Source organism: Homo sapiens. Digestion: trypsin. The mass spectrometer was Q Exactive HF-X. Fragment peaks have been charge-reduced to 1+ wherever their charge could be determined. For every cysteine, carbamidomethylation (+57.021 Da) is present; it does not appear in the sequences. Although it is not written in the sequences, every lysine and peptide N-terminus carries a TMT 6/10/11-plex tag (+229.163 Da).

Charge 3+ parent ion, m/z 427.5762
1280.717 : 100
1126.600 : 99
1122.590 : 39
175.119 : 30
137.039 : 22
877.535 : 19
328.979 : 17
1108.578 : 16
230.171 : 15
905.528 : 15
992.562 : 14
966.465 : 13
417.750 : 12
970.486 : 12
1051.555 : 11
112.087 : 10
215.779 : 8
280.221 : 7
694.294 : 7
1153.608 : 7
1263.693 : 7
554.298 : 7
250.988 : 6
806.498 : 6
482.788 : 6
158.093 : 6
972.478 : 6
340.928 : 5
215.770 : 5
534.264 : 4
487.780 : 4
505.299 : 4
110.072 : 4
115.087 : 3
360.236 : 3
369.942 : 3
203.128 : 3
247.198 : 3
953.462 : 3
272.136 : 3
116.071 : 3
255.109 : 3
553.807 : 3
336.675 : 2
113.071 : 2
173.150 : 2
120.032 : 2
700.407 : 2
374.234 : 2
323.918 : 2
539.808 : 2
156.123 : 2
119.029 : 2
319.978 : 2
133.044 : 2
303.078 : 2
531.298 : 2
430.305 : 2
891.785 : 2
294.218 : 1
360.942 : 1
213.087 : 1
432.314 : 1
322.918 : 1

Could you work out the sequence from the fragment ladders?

The precursor m/z of 427.5762 at charge 3+ translates to a neutral mass of 1279.707 Da.

y fragments, read from the C-terminus, starting with one water and one proton (19.018):
y1 175.119: +156.101 = R
y ion 534.264: +359.145 = an open gap
y ion 694.294: +160.030 = C(+57.02)
The gap from the last y ion to the whole peptide (MH+) is 586.42, which corresponds to K(+229.16) with the terminal +229.16

b series, read from the N-terminus, starting from a proton (1.007):
b ion 905.528: +904.521 = an open gap
b ion 992.562: +87.034 = S
From the last b ion to the whole peptide (MH+ - H2O): 270.14 = possibly N + R

From b 905.528, y 534.264 and the neutral mass: 158.07 = possibly A + S, or G + T
From b 992.562, y 175.119 and the neutral mass: 114.04 = N

Putting the steps together: KC<158.07>SNR. This is not a full sequence.

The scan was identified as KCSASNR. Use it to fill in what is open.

The gap of 158.07 is SA, calculated 158.069.
Peptide mass: 1279.707 Da (calculated).

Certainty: confident
Ion assignments:
ion	m/z
Imm-R-NH3	112.087
Imm-C(cam)	133.044
y1-NH3	158.093
y1	175.119
cleaved tag	230.171
y2-NH3	272.136
b1++	294.218
b2++	374.234
b3++	417.750
b5-H2O++	487.780
y5	534.264
b6++	553.807
y6	694.294
a3	806.498
a4	877.535
b4	905.528
b5	992.562
prec	1280.717